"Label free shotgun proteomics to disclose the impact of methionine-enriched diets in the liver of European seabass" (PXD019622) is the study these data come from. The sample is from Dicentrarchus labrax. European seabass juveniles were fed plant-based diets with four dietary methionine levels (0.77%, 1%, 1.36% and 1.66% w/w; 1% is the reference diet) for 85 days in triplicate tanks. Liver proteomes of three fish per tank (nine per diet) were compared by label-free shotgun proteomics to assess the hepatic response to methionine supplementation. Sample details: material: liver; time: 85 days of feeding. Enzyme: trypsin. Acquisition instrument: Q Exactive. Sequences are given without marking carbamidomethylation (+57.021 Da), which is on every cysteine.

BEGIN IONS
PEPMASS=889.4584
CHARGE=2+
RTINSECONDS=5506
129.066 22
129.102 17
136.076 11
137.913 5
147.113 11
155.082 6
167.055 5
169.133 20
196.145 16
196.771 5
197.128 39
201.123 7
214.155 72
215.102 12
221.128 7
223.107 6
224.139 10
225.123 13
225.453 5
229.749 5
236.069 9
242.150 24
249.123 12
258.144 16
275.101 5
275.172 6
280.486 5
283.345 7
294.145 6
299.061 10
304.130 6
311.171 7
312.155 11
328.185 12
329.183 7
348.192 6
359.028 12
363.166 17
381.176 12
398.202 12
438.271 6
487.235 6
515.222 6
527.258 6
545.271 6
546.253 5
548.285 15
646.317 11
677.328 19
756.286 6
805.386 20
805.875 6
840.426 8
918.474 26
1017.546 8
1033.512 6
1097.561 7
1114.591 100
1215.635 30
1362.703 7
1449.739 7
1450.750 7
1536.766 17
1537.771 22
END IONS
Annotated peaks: 147.113 y(1), 275.172 y(2), 548.285 y(4), 677.328 y(5), 805.386 y(6), 918.474 y(7), 1017.546 y(8), 1114.591 y(9), 1215.635 y(10), 1362.703 y(11), 1449.739 y(12), 1536.766 y(13), 242.150 b(2), 329.183 b(3), 129.102 y(1)-H2O, 258.144 y(2)-NH3, 1097.561 y(9)-NH3, 224.139 b(2)-H2O, 225.123 b(2)-NH3, 311.171 b(3)-H2O, 312.155 b(3)-NH3, 398.202 b(4)-H2O, 545.271 b(5)-H2O, 546.253 b(5)-NH3, 646.317 b(6)-H2O, 214.155 a(2), 169.133 internal PV-CO, 197.128 internal PV, 201.123 internal IS, 221.128 internal FT-CO, 249.123 internal FT, 438.271 internal PVLQ, 1450.750 y(12) M+1, 1537.771 y(13) M+1
Candidate peptides:
1. QISSFTPVLQECIQK, 99%
Modifications: only the fixed ones; Chemical formula: C78H128N20O25S; Theoretical neutral mass: 1776.9080 Da; Precursor error: -3.2 ppm; Explained intensity: 71%; Bonds covered: 12 of 14; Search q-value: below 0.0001; Order not fixed by the main ion series: Q1-I2, C12-I13